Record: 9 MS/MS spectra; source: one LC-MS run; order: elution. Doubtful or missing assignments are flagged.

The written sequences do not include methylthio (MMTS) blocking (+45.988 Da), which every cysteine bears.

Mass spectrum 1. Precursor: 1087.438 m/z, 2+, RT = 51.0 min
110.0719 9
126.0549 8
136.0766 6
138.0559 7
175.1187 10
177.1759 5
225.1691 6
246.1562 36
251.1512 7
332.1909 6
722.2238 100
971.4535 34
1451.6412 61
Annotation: 110.07 [immonium H] | 175.12 [y1] | 246.16 [y2] | 722.22 [b6] | 1451.64 [y13]
Possible sequences:
1. GDRCEDPHVNDDLADNDAR picked at isotope +1 - toss-up

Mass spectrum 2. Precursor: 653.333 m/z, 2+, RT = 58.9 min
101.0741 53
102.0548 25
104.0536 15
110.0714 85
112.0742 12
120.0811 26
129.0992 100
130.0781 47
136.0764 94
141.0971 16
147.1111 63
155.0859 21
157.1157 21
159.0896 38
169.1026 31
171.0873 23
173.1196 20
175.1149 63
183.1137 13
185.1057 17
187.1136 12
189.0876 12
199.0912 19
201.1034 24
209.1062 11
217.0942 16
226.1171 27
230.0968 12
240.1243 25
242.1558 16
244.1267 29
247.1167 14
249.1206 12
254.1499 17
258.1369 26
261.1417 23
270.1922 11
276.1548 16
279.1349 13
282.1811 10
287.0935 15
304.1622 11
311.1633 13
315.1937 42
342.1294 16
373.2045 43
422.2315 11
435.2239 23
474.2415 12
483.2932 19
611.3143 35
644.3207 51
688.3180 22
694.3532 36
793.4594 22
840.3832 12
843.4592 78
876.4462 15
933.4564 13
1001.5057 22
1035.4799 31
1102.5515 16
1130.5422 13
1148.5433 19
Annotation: 102.05 [immonium E] | 136.08 [immonium Y] | 270.19 [b2] | 304.16 [y2] | 342.13 [int(PED)] | 435.22 [b7-H2O++] | 611.31 [b5] | 644.32 [precursor-NH3++] | 694.35 [y5] | 1001.51 [b8] | 1035.48 [y8] | 1102.55 [a9] | 1130.54 [b9] | 1148.54 [y9]
Possible sequences:
1. RLPEDLYNER picked at isotope +1 - likely

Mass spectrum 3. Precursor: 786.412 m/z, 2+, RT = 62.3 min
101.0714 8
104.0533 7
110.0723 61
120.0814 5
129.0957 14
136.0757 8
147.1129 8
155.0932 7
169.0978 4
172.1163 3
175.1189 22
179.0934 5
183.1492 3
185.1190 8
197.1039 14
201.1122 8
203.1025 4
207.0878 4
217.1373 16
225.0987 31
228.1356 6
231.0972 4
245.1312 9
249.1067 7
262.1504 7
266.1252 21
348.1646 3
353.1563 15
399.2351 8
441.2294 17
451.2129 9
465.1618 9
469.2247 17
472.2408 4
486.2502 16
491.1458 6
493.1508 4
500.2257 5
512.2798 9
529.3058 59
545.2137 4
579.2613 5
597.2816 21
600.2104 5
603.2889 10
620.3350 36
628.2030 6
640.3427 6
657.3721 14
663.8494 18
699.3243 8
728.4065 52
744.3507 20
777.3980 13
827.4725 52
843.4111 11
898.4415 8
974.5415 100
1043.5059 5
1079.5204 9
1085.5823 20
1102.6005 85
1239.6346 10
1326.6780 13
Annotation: 101.07 [immonium Q] | 104.05 [immonium M] | 110.07 [immonium H] | 120.08 [immonium F] | 175.12 [y1] | 197.10 [int(SH-CO)] | 207.09 [int(SH-H2O)] | 217.14 [a2] | 225.10 [int(SH)] | 245.13 [b2] | 262.15 [y2] | 266.13 [int(HQ)] | 353.16 [int(SHQ)] | 441.23 [a4] | 451.21 [b4-H2O] | 469.22 [b4] | 500.23 [int(SHQF)] | 512.28 [y5-NH3] | 529.31 [y5] | 579.26 [b5-H2O] | 597.28 [b5] | 620.34 [y11++] | 640.34 [y6-NH3] | 657.37 [y6] | 663.85 [y12++] | 728.41 [y7] | 744.35 [b6] | 777.40 [precursor-NH3++] | 827.47 [y8] | 843.41 [b7] | 974.54 [y9] | 1085.58 [y10-NH3] | 1102.60 [y10] | 1326.68 [y12]
Possible sequences:
1. MLSHQFVAQPGLSR picked at isotope +1 - near certain

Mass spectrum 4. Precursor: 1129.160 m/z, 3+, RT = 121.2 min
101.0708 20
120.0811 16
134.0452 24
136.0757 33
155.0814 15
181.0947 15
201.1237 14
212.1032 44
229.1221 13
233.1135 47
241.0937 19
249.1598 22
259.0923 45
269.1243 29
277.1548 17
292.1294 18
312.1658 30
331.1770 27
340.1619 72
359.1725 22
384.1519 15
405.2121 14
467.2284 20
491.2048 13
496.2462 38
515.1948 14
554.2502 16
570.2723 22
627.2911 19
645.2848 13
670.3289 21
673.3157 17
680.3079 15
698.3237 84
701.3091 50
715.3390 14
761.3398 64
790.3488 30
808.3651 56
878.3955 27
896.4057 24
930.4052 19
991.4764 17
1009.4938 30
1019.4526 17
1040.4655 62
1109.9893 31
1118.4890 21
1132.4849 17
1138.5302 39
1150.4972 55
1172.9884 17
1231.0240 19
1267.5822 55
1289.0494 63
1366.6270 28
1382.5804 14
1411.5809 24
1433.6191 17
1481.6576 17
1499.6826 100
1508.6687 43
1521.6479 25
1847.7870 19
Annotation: no assignments
Possible sequences: none found

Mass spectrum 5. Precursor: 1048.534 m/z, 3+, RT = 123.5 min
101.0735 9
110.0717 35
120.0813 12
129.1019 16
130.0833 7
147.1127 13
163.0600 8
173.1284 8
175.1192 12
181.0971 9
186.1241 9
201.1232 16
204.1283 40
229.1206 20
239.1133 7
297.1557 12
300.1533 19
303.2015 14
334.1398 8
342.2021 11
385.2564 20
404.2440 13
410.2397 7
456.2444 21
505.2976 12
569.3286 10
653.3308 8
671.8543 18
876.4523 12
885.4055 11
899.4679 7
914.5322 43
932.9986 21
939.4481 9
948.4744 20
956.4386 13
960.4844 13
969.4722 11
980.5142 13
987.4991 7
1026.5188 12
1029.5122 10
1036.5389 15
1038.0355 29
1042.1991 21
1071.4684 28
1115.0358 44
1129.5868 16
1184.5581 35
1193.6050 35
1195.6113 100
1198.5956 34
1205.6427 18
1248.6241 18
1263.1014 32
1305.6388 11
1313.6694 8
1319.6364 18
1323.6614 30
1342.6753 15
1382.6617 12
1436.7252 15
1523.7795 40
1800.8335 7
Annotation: 110.07 [immonium H] | 120.08 [immonium F] | 129.10 [y1-H2O] | 130.08 [y1-NH3] | 147.11 [y1] | 173.13 [int(TV-CO)] | 186.12 [y2-H2O] | 201.12 [int(TV)] | 239.11 [int(TH)] | 297.16 [int(QPA)] | 300.15 [b3] | 303.20 [y3] | 334.14 [int(ADF)] | 404.24 [y4] | 410.24 [int(PAQL)] | 505.30 [y5] | 671.85 [y12++] | 885.41 [b8] | 914.53 [y9] | 948.47 [y26+++] | 956.44 [b9] | 960.48 [b18-H2O++] | 969.47 [b18++] | 1036.54 [y19++] | 1042.20 [precursor-H2O+++] | 1071.47 [b10] | 1115.04 [b20++] | 1129.59 [y21++] | 1184.56 [b11] | 1205.64 [y11] | 1248.62 [y23++] | 1263.10 [b23++] | 1319.64 [b24++] | 1382.66 [b13]
Possible sequences:
1. LADFAETHADLPTLGFTHYQPAQLTTVGK picked at isotope +1 - near certain

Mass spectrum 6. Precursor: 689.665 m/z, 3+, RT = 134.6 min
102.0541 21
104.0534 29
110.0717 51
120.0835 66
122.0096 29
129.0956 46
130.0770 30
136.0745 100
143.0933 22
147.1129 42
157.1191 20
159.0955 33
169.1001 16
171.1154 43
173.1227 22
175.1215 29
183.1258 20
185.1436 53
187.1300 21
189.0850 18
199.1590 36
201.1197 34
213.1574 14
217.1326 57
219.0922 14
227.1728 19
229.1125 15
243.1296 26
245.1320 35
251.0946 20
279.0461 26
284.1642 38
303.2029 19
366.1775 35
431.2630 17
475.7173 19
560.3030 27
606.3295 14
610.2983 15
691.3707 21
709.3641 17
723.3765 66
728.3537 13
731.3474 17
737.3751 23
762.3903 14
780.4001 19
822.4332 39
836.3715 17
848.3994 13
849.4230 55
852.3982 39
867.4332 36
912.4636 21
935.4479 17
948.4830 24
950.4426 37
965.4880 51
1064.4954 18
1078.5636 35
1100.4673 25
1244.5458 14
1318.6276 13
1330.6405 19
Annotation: 102.05 [a1] | 110.07 [immonium H] | 120.08 [immonium F] | 136.07 [immonium Y] | 147.11 [y1] | 201.12 [a2] | 303.20 [y3] | 366.18 [b3] | 431.26 [y4] | 560.30 [y5] | 610.30 [b5] | 709.36 [b6] | 723.38 [y6] | 762.39 [b7-H2O] | 780.40 [b7] | 822.43 [y7] | 849.42 [b8-H2O] | 867.43 [b8] | 948.48 [b9-H2O] | 1100.47 [y9] | 1244.55 [b11]
Possible sequences:
1. EVHPFVASVCEVYEQGVK picked at isotope +1 - near certain

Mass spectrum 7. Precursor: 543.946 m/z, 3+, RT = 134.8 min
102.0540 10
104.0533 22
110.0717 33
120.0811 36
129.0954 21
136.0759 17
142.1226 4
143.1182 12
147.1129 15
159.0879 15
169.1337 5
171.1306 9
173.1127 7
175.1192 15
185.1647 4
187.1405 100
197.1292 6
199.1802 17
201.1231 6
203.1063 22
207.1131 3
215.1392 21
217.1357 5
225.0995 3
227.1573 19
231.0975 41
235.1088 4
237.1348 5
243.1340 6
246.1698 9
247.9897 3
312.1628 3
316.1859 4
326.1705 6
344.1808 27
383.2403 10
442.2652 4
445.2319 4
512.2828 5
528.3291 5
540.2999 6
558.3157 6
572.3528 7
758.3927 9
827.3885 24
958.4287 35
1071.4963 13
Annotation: 102.05 [immonium E] | 104.05 [immonium M] | 110.07 [immonium H] | 147.11 [y1] | 197.13 [b2-H2O] | 215.14 [b2] | 231.10 [int(TE)] | 237.13 [int(HV)] | 243.13 [int(EL)] | 312.16 [y5-H2O++] | 316.19 [b3] | 326.17 [int(LTE-H2O)] | 344.18 [int(LTE)] | 383.24 [y3] | 445.23 [b4] | 512.28 [y4] | 540.30 [b5-H2O] | 558.32 [b5] | 827.39 [y7] | 958.43 [y8]
Possible sequences:
1. TLTELIMDAEEHVK picked at isotope +1 - near certain

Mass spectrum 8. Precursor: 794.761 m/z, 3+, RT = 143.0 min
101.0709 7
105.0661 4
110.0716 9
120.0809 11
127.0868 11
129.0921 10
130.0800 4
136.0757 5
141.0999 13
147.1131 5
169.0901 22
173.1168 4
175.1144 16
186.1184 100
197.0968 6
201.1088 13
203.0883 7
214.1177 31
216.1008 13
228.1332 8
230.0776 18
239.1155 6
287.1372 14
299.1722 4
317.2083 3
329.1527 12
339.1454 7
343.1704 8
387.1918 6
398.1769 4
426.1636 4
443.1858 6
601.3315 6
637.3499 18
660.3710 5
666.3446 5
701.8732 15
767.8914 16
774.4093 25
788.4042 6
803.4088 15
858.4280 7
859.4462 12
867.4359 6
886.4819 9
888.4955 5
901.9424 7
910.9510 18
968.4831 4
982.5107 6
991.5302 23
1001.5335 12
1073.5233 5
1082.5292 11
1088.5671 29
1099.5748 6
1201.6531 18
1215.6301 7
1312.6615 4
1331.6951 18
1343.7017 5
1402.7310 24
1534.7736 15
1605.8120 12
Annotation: 101.07 [immonium Q] | 173.12 [y3++] | 299.17 [b3] | 660.37 [y6] | 859.45 [y8] | 982.51 [y18-H2O++] | 991.53 [y18++] | 1215.63 [y11] | 1343.70 [y12]
Possible sequences:
1. GQLTPLADELKEQVAQSVEGLR picked at isotope +1 - toss-up

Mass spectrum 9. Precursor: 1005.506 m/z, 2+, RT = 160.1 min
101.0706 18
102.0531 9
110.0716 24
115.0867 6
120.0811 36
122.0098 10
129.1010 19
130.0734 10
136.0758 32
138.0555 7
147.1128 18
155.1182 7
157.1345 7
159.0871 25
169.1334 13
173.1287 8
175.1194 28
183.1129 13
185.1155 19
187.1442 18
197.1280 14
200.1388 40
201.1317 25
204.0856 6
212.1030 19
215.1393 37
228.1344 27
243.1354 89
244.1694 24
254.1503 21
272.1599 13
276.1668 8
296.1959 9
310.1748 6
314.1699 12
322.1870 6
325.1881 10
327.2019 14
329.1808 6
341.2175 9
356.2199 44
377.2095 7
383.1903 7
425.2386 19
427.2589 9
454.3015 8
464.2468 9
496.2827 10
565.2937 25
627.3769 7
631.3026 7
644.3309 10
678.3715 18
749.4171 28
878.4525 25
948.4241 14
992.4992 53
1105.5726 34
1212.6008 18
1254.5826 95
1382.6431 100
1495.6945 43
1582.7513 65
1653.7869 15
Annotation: 101.07 [immonium Q] | 175.12 [y1] | 200.14 [int(LN-CO)] | 215.14 [a2] | 228.13 [int(LN)] | 243.14 [b2] | 254.15 [int(LAS-H2O)] | 272.16 [int(LAS)] | 276.17 [y2] | 314.17 [int(ELA)] | 329.18 [int(SLQ)] | 356.22 [b3] | 377.21 [y3] | 427.26 [b4] | 464.25 [y4] | 496.28 [b5-H2O] | 565.29 [y5] | 627.38 [b6] | 678.37 [y6] | 749.42 [y7] | 878.45 [y8] | 992.50 [y9] | 1105.57 [y10] | 1254.58 [y11] | 1382.64 [y12] | 1495.69 [y13] | 1582.75 [y14] | 1653.79 [y15]
Possible sequences:
1. LELASLQCLNEALTSTTR picked at isotope +1 - near certain

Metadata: The sample derives from Gallus gallus. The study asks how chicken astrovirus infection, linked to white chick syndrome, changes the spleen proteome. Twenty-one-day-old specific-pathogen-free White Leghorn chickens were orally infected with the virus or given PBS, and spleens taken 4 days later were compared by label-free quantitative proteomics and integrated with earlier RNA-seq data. Spleen homogenized in SDS buffer, FASP digestion with trypsin/LysC after TCEP reduction and MMTS alkylation; nanoAcquity UPLC RP-18 160 min gradient, Q Exactive, data-dependent top-12 MS/MS, label-free quantification. The protease here was trypsin. Instrument = Q Exactive.